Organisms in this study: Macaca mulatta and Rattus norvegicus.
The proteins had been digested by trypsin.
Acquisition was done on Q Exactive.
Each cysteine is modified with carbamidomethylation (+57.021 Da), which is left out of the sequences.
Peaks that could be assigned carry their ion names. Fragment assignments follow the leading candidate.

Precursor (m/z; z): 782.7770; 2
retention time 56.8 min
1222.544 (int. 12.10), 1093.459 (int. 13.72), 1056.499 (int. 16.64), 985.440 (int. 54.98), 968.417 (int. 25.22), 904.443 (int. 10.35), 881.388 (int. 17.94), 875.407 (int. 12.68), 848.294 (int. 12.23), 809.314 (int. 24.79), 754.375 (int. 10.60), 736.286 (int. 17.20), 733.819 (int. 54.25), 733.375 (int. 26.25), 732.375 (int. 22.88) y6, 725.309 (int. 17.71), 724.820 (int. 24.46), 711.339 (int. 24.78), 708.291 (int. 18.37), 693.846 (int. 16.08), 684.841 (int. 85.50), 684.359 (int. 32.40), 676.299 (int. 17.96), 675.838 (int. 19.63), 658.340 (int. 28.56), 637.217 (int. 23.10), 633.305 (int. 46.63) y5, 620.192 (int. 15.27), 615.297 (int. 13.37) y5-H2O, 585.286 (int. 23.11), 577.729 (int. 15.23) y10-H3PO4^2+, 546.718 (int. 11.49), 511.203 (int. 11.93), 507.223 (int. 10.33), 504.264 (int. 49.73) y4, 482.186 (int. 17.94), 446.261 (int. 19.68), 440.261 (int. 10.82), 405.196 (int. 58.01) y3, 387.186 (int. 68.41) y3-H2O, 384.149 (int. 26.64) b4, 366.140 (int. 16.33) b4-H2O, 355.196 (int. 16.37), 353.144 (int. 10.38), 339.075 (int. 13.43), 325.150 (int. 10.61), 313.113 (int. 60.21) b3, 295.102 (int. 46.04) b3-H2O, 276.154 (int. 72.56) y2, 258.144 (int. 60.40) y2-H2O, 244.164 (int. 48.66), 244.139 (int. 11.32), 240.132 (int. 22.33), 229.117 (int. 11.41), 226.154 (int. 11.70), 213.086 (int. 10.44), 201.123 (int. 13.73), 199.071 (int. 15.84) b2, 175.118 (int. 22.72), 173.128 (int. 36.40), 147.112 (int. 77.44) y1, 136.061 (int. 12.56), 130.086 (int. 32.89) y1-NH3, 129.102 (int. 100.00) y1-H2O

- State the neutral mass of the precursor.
  Result 1563.539 Da; calc: (m/z − 1.00728) × 2.

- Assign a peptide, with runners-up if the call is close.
  1. (pyro)-QSNAS(ph)S(ph)DVEVEEK: 99%